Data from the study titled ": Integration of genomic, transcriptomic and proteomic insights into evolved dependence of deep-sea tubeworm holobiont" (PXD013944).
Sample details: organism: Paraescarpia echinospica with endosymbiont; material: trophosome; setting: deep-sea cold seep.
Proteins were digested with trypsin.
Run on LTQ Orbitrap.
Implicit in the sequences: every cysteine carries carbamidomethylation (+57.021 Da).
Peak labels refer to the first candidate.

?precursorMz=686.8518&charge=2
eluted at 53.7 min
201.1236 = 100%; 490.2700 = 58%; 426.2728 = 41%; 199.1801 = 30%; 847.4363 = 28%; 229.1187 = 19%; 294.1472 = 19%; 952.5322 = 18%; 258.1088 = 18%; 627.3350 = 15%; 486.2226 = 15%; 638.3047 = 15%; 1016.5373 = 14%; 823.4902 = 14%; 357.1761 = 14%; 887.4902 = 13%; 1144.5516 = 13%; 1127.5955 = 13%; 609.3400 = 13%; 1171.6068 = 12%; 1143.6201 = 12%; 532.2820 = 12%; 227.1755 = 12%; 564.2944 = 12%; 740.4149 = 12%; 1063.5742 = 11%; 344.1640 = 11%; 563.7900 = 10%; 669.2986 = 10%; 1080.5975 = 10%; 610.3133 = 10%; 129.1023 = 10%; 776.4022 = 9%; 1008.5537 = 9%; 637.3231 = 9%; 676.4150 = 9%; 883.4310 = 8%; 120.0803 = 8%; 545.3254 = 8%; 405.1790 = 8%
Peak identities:
y2 +M[Oxidation]K	294.1472
y4 +PV	490.2700
y5 +H	627.3350
y6 +L	740.4149
y7 +F	887.4902
y8 +E	1016.5373
b2 +DI	229.1187
b3 +Q	357.1761
b4 +E	486.2226
b7 +FLH	883.4310
y1-18	129.1023
y4-64	426.2728
y5-17	610.3133
y6-64	676.4150
y7-64	823.4902
y8-64	952.5322
y9-18^2	563.7900
a2	201.1236
int QE	258.1088
int PVM[Oxidation]	344.1640
int QEF	405.1790
imm. F	120.0803
y9-18^2 isotope	564.2944
Interpretation: DIQEFLHPVM[Oxidation]K (0.99)
Mods: oxidation on M10; Molecular formula: C62H97N15O18S; Precursor mass error: +2.5 ppm; Explained intensity: 67%; Bonds covered: 7 of 10; Precursor neutral mass: 1371.689 Da; Residues whose order the peaks leave open: D1-I2, P8-V9, M10-K11